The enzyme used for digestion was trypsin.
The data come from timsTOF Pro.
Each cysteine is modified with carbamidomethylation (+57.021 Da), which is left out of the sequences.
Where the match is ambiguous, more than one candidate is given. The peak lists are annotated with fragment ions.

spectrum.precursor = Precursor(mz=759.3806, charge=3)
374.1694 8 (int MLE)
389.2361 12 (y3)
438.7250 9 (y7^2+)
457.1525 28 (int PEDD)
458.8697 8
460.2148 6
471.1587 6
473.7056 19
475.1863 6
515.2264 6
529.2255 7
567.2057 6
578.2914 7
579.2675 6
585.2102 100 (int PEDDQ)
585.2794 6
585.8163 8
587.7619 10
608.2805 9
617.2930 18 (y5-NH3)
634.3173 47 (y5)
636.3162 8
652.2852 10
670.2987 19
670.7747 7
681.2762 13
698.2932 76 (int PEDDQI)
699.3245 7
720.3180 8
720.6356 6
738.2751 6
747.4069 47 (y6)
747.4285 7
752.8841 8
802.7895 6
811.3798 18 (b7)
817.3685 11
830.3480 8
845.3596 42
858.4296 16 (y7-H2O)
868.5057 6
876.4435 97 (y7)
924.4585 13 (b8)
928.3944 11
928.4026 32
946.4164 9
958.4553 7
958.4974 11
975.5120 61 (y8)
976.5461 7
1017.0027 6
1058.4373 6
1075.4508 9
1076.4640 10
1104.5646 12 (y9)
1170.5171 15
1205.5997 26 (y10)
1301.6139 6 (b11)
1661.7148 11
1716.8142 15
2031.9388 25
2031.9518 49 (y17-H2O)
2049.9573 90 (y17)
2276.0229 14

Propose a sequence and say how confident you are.
LIPEDDQIFTEVELNMLEK, probability 0.99

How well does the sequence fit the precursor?
From the calculated m/z, 759.3837, an error of -4.1 ppm follows.

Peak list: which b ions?
b7, b8 and b11.

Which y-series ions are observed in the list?
y3, y5, y6, y7, y8, y9, y10 and y17.

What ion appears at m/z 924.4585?
Assignment for m/z 924.4585: b8, i.e. the first 8 residues (LIPEDDQI), charge 1+.